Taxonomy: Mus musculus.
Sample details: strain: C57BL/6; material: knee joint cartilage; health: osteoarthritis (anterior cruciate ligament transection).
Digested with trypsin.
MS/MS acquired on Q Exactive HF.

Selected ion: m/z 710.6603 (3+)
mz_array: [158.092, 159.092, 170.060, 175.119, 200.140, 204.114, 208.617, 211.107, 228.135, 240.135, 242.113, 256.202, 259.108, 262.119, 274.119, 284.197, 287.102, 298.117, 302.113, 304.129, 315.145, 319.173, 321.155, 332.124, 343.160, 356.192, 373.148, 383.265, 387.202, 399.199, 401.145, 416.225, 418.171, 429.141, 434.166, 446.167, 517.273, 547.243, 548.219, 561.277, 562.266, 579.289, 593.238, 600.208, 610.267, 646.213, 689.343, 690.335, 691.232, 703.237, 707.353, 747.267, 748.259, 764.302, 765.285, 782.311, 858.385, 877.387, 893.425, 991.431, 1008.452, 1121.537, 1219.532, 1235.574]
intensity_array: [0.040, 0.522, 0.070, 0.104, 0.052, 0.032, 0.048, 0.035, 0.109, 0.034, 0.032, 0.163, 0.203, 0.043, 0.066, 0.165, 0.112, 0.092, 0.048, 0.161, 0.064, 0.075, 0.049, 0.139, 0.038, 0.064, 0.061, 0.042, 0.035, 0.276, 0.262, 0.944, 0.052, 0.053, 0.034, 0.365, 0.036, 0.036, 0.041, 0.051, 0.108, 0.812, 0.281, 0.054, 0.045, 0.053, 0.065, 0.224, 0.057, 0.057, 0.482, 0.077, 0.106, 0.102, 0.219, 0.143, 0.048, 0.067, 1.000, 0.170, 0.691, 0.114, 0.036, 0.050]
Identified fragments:
175.119: y(1) +R
319.173: y(3) +GS
416.225: y(4) +P
208.617: y(4)++
579.289: y(5) +Y
707.353: y(6) +Q
893.425: y(7) +W
1008.452: y(8) +D
1121.537: y(9) +L
561.277: y(9)++
1235.574: y(10) +N
610.267: b(4)
782.311: b(6) +DG
399.199: y(4)-NH3
562.266: y(5)-NH3
689.343: y(6)-H2O
332.124: b(2)-NH3
446.167: b(3)-NH3
593.238: b(4)-NH3
764.302: b(6)-H2O
765.285: b(6)-NH3
877.387: b(7)-H2O
991.431: b(8)-H2O
1219.532: b(10)-H2O
158.092: a(1)
321.155: a(2)
200.140: int. LN-CO
228.135: int. LN
242.113: int. PGS
262.119: int. NF
274.119: int. DW-CO
302.113: int. DW
315.145: int. WQ
343.160: int. NLD
434.166: int. NFDG
159.092: immonium W
Candidate peptides:
  (cam)-QYNFDGLNLDWQYPGSR, probability 0.25